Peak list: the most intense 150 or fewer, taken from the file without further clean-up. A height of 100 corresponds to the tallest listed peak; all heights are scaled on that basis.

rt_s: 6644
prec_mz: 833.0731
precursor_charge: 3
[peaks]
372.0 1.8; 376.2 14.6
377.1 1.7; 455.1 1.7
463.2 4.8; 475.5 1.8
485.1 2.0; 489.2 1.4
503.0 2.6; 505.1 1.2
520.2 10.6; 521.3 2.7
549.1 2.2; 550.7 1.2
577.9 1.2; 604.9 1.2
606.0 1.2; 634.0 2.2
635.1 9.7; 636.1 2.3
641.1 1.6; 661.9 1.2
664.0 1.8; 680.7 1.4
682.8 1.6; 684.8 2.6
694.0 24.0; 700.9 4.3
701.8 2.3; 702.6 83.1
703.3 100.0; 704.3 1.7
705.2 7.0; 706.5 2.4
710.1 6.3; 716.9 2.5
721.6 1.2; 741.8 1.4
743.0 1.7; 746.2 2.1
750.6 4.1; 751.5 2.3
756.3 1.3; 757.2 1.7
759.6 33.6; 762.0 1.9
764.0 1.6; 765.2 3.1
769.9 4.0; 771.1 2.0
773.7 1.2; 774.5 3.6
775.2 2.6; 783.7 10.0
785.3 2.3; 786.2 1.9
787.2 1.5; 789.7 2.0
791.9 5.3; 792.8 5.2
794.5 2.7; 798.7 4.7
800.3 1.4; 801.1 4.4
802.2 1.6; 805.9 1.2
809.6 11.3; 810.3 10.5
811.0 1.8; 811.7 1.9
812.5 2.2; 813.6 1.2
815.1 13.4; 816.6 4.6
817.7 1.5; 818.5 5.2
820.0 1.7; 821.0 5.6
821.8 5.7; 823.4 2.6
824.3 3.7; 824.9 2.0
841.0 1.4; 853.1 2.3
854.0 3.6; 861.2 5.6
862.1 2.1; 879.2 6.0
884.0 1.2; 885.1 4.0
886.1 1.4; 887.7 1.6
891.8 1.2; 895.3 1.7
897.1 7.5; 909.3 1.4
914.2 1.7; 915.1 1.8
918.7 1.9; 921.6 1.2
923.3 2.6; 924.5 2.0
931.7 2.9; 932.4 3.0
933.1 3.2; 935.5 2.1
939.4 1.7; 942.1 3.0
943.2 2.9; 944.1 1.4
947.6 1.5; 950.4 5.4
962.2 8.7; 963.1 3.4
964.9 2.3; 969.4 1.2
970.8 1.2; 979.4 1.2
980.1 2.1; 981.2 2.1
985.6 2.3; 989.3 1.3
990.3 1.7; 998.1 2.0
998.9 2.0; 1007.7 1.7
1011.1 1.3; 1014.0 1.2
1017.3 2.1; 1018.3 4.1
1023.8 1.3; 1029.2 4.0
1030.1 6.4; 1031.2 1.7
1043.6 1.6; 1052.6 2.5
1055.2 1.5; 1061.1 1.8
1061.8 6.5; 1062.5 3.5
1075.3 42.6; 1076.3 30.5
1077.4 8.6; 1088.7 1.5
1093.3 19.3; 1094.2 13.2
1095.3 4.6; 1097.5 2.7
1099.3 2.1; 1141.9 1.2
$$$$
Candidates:
1) [Acetyl]-MESLMASSTLPPLFADEDGSK[TMT6plex] - secure
Modified residues: acetylation on the N-terminus and a TMT 6/10/11-plex tag on K21 | Molecular formula: C105[13C]4H174N23[15N]O38S2 | Share of listed intensity explained: 45% | Cleavages seen: 11 of 20 | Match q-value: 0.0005 | Species: Mus musculus | Stretches of unproven order: M1-L4, S7-T9, P11-L13, A15-E17
Matched peaks: 376.2 -> y1, 463.2 -> y2, 520.2 -> y3, 635.1 -> y4, 950.4 -> y7, 1097.5 -> y8, 703.3 -> y11^2, 759.6 -> y12^2, 503.0 -> b4, 634.0 -> b5, 705.2 -> b6, 1093.3 -> b10, 962.2 -> b9-18, 1075.3 -> b10-18, 694.0 -> y11-18^2 or y11-17^2, 809.6 -> b15^2 or y13^2, 377.1 -> y1 iso1, 521.3 -> y3 iso1, 636.1 -> y4 iso1, 963.1 -> b9-18 iso1, 1076.3 -> b10-18 iso1, 1094.2 -> b10 iso1

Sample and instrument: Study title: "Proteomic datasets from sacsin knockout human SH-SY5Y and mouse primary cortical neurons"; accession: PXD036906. Source species: Mus musculus. Protease used: trypsin. Precursors were fragmented using CID. MS2 resolution: low (0.5 m/z tolerance).